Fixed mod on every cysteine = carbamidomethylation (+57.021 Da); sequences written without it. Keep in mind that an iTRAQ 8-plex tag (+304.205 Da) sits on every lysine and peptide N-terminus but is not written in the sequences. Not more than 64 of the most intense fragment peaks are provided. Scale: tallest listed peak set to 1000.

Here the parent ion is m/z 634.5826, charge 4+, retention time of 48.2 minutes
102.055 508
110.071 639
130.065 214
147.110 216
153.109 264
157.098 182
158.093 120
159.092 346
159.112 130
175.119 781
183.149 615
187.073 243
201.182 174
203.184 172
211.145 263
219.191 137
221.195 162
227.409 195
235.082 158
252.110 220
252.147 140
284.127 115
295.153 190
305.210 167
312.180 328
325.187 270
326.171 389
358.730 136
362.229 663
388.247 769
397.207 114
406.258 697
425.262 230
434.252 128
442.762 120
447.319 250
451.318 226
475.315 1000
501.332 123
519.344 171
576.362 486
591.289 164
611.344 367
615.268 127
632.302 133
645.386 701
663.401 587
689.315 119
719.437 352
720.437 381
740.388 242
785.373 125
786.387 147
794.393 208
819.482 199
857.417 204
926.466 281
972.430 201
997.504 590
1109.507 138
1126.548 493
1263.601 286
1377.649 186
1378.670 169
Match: TLGSVGEPINHEAWEWLHR (firm, 99%)
Modifications: only the fixed ones; Monoisotopic mass: 2534.2973 Da; Error: +1.6 ppm; Matched intensity: 60%; Cleavages seen: 16 of 18; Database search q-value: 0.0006; Observed mass: 2534.301 Da
Marked peaks: y1 +R (175.119); y2 +H (312.180); y3 +L (425.262); y4 +W (611.344); y5 +E (740.388); y6 +W (926.466); y7 +A (997.504); y8 +E (1126.548); y9 +H (1263.601); y9(2+) (632.302); y10 +N (1377.649); y10(2+) (689.315); y12(2+) +PI (794.393); b1 +T (406.258); b2 +L (519.344); b3 +G (576.362); b4 +S (663.401); b6 +VG (819.482); y1-NH3 (158.093); y2-NH3 (295.153); y8-NH3 (1109.507); b2-H2O (501.332); b4-H2O (645.386); internal VG (157.098); internal PI-CO (183.149); internal GE (187.073); internal PI (211.145); internal NH (252.110); internal GEP (284.127); internal PIN (325.187); internal GEPI (397.207); internal PINHE (591.289); E immonium (102.055); H immonium (110.071); W immonium (159.092)

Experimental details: The sample analysed here came from Capra hircus. Protein cleavage by trypsin. Note that the instrument was Q Exactive HF.